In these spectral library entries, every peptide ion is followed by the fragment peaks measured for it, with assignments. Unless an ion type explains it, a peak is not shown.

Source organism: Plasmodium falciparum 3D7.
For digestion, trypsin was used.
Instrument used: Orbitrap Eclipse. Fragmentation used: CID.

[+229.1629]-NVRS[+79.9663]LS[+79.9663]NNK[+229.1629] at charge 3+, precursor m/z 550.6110
300.20; 14 [b3^2] / 334.71; 30 [b4-H3PO4^2] / 376.28; 17 [y1]
383.69; 21 [b4^2] / 391.25; 100 [b5-H3PO4^2] / 474.75; 48 [b6-H3PO4^2]
490.32; 15 [y2] / 588.79; 12 [b8-H3PO4^2] / 604.36; 35 [y3]
637.78; 9 [b8^2] / 673.38; 52 [y4-H3PO4] / 786.47; 13 [y5-H3PO4]
Certainty: 99%

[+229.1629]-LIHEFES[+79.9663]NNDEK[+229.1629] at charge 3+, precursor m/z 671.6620
297.20; 13 [b3^2] / 361.72; 61 [b4^2] / 376.28; 62 [y1]
435.26; 47 [b5^2] / 456.34; 24 [b2] / 487.31; 17 [y2-H2O]
499.78; 100 [b6^2] / 505.32; 82 [y2] / 534.29; 39 [b7-H3PO4^2]
591.31; 55 [b8-H3PO4^2] / 593.40; 61 [b3] / 597.29; 39 [y8-H3PO4^2]
620.35; 57 [y3] / 648.33; 28 [b9-H3PO4^2] / 705.85; 55 [b10-H3PO4^2]
722.44; 54 [b4] / 734.39; 37 [y4] / 754.83; 35 [b10^2]
770.37; 23 [b11-H3PO4^2] / 848.43; 20 [y5] / 869.51; 37 [b5]
917.45; 26 [y6-H3PO4] / 1046.49; 17 [y7-H3PO4]
Certainty: 99%